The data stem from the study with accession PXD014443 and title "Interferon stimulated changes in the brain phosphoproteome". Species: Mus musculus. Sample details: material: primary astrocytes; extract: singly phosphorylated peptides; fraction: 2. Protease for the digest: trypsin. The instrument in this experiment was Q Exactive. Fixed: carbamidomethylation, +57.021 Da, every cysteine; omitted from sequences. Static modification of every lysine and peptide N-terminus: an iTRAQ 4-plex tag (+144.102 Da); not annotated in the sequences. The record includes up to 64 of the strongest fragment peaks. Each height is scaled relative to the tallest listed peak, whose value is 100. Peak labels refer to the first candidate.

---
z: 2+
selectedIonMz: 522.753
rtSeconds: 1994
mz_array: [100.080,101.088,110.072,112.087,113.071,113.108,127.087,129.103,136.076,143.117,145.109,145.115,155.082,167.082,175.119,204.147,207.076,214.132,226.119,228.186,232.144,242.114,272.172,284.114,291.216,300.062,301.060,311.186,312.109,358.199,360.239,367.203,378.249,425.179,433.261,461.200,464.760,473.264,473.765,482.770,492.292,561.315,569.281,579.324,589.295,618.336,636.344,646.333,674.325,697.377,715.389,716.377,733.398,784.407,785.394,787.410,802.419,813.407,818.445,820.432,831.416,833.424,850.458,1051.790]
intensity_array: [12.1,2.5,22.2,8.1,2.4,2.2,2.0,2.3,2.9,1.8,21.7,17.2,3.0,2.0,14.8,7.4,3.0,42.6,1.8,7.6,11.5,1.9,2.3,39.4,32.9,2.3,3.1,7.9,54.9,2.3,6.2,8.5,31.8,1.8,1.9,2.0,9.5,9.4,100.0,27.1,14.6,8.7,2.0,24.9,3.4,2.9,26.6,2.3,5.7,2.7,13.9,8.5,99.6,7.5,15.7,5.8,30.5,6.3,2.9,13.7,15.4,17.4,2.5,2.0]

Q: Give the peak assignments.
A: {"127.087": "internal PG-CO", "145.109": "cleaved tag", "155.082": "internal PG", "242.114": "internal PGS", "284.114": "a1", "291.216": "y1", "311.186": "b2-H3PO4", "312.109": "b1", "358.199": "y6-H2O^2+", "360.239": "y2-H2O", "367.203": "y6^2+", "378.249": "y2", "473.765": "prec-H3PO4^2+", "492.292": "y3", "561.315": "y4-H2O", "569.281": "b5-H3PO4", "579.324": "y4", "618.336": "y5-H2O", "636.344": "y5", "715.389": "y6-H2O", "716.377": "y6-NH3", "733.398": "y6"}

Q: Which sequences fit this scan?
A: S[Phospho]PGSNSK [99%]

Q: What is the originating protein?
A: General transcription factor II-I (Gtf2i, Q9ESZ8), residues 674 to 680.

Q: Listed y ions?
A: y1, y2, y3, y4, y5 and y6.

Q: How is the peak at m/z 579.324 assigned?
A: The ion y4 gives the peak at m/z 579.324; it corresponds to the last 4 residues (SNSK), charge 1+.